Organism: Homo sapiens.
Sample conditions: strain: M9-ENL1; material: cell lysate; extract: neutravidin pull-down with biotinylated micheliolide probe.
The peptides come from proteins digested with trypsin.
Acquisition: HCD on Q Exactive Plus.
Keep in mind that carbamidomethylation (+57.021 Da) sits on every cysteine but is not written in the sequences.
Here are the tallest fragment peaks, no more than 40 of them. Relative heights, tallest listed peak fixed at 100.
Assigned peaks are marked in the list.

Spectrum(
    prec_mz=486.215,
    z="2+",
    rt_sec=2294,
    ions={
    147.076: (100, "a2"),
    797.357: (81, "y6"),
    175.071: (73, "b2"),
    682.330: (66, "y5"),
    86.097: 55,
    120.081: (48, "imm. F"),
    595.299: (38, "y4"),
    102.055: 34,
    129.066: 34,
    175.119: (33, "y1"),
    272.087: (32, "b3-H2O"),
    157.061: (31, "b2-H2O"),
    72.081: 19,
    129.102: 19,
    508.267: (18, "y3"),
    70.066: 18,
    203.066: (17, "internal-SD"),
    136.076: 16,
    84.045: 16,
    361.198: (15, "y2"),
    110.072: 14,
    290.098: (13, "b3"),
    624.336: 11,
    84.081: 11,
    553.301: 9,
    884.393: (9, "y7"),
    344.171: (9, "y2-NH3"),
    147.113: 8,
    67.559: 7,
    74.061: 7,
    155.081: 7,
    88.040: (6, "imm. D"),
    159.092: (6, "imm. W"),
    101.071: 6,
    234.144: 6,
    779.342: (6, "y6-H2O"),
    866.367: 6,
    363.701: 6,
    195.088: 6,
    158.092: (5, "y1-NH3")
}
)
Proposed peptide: SSDSSFWR, probability 0.99
Theoretical neutral mass: 970.4145 Da
Bond coverage: 7 of 7
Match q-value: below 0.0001
Protein's organism: Homo sapiens
Precursor neutral mass: 970.415 Da
Residues the ladder does not order: none